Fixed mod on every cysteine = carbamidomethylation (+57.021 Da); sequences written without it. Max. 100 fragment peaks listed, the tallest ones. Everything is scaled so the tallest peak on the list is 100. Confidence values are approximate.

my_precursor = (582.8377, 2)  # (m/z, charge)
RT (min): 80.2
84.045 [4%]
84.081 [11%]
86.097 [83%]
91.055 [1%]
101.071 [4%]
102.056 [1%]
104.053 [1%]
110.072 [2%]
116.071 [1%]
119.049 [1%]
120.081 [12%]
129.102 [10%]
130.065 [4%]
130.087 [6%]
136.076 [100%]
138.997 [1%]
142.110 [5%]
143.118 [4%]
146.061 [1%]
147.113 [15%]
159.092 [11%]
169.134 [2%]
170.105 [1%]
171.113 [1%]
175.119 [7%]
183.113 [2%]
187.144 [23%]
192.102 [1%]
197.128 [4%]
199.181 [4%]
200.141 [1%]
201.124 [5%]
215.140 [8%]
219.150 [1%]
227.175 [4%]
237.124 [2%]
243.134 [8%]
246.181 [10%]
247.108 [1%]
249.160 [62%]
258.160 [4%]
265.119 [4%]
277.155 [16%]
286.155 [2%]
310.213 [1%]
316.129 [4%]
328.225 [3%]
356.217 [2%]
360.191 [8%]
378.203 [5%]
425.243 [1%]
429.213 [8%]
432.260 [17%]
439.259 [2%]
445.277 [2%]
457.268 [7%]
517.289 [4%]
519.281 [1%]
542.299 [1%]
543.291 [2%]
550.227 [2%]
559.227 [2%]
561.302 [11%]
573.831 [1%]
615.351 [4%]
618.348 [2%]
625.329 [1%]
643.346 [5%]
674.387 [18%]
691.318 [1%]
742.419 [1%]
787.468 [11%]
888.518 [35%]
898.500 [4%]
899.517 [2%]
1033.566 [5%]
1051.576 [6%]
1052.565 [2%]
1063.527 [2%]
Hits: {"LYTLLEWVK": "near certain, 99%"}
Modified residues: none
Chemical formula: C58H89N11O14
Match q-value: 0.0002
Source protein: leucine--tRNA ligase (DPMN_112863, A0A9D4KH66)
Protein positions: 766-774
Taxon: Dreissena polymorpha
Residues whose order the peaks leave open: none
Assignments: 147.113 y1; 246.181 y2; 432.260 y3; 561.302 y4; 674.387 y5; 787.468 y6; 888.518 y7; 1051.576 y8; 277.155 b2; 378.203 b3; 129.102 y1-H2O; 130.087 y1-NH3; 543.291 y4-H2O; 1033.566 y8-H2O; 517.289 y8-H2O(2+); 360.191 b3-H2O; 249.160 a2; 573.831 precursor-H2O(2+); 187.144 int. TL-CO; 197.128 int. TL-H2O; 199.181 int. LL-CO; 215.140 int. TL; 227.175 int. LL; 237.124 int. YT-CO; 243.134 int. LE; 247.108 int. YT-H2O; 258.160 int. WV-CO; 265.119 int. YT; 286.155 int. WV; 310.213 int. TLL-H2O; 316.129 int. EW; 328.225 int. TLL; 356.217 int. LLE; 429.213 int. LEW; 457.268 int. TLLE; 542.299 int. LLEW; 84.045 immonium E-H2O; 84.081 immonium K-NH3; 86.097 immonium L/I; 102.056 immonium E; 136.076 immonium Y; 159.092 immonium W

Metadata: Sample organism: Dreissena polymorpha. The protein sample was treated with trypsin for digestion. These spectra were measured on Q Exactive.